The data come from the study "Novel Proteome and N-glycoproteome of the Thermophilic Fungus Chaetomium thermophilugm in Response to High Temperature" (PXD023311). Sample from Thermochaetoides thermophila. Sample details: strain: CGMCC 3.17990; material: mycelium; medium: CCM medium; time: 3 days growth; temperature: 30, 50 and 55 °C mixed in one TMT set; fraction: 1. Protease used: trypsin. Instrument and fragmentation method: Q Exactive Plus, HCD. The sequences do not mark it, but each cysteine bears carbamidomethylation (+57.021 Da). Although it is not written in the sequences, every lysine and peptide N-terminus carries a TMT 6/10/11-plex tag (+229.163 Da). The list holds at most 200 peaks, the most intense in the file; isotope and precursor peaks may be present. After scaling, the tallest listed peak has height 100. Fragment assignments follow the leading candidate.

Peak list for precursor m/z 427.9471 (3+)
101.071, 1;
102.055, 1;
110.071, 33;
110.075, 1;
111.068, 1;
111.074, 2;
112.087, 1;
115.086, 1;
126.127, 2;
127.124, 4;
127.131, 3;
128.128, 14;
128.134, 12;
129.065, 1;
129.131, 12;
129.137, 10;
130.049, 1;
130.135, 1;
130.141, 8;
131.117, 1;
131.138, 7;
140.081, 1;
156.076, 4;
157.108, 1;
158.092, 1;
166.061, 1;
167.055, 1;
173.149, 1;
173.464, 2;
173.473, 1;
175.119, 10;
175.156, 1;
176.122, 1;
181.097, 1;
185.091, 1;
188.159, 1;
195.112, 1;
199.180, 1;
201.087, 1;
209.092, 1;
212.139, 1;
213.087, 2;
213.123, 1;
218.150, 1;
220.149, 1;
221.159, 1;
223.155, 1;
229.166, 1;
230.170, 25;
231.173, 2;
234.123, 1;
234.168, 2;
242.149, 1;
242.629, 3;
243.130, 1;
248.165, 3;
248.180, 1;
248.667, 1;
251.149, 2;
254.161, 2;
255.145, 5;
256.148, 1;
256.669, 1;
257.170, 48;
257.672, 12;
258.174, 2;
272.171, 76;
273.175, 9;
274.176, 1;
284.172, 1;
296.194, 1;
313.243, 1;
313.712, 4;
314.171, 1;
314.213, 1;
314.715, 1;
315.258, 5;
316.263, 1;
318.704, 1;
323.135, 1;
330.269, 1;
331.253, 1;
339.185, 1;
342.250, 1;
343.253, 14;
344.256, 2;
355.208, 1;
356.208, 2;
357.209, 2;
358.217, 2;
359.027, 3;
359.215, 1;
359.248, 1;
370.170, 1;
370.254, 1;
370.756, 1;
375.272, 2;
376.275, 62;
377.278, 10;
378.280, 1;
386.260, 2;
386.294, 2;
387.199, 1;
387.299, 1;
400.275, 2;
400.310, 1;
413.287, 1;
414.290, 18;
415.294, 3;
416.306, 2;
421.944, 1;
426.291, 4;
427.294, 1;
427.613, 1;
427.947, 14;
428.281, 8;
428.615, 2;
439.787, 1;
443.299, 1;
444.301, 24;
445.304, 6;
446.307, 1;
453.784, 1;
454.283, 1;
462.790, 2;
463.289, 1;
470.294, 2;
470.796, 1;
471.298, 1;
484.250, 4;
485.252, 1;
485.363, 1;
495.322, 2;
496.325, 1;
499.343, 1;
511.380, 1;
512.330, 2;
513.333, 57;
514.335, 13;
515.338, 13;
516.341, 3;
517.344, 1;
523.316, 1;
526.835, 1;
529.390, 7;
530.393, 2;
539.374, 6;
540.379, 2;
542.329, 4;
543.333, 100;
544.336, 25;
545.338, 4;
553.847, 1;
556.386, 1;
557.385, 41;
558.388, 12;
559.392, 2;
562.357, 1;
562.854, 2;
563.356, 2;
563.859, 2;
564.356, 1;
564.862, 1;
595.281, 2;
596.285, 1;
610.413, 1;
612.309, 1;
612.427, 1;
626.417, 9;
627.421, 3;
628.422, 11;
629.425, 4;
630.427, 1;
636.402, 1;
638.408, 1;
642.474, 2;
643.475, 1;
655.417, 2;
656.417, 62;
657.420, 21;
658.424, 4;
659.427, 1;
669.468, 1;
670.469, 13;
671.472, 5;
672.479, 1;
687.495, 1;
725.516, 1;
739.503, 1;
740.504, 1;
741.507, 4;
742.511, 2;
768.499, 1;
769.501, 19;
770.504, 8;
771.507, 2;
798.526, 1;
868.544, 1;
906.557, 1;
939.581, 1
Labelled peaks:
mz,ion
376.275,y1
513.333,y2
257.170,y2++
626.417,y3
313.712,y3++
739.503,y4
370.254,y4++
868.544,y5
939.581,y6
470.294,y6++
343.253,b1
414.290,b2
543.333,b3
656.417,b4
769.501,b5
906.557,b6
453.784,b6++
359.248,y1-NH3
495.322,y2-H2O
638.408,b4-H2O
315.258,a1
386.294,a2
628.422,a4
741.507,a5
421.944,parent-H2O+++
427.947,parent+++
201.087,internal-AE
223.155,internal-LH-CO
251.149,internal-LH
314.171,internal-AEL
102.055,imm(E)
110.071,imm(H)
230.170,tag ion
126.127,reporter
127.124,reporter
127.131,reporter
128.128,reporter
128.134,reporter
129.131,reporter
129.137,reporter
130.135,reporter
130.141,reporter
131.138,reporter
111.074,imm(H) isotope
231.173,tag ion isotope
257.672,y2++ isotope
258.174,y2++ 2nd isotope
314.213,y3++ isotope
314.715,y3++ 2nd isotope
316.263,a1 isotope
344.256,b1 isotope
370.756,y4++ isotope
377.278,y1 isotope
378.280,y1 2nd isotope
387.299,a2 isotope
415.294,b2 isotope
428.281,parent+++ isotope
428.615,parent+++ 2nd isotope
454.283,b6++ isotope
470.796,y6++ isotope
496.325,y2-H2O isotope
514.335,y2 isotope
544.336,b3 isotope
545.338,b3 2nd isotope
627.421,y3 isotope
629.425,a4 isotope
630.427,a4 2nd isotope
657.420,b4 isotope
658.424,b4 2nd isotope
659.427,b4 3rd isotope
740.504,y4 isotope
742.511,a5 isotope
770.504,b5 isotope
771.507,b5 2nd isotope
Interpretation: LAELLHK, 99%
Modifications: only the fixed ones
Chemical formula: C54[13C]8H106N12[15N]2O14
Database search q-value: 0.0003
From protein: Dynein heavy chain, cytoplasmic (CTHT_0038920, G0S3U5)
Protein positions: 1694-1700
Neutral mass: 1280.819 Da
Order taken from the database: none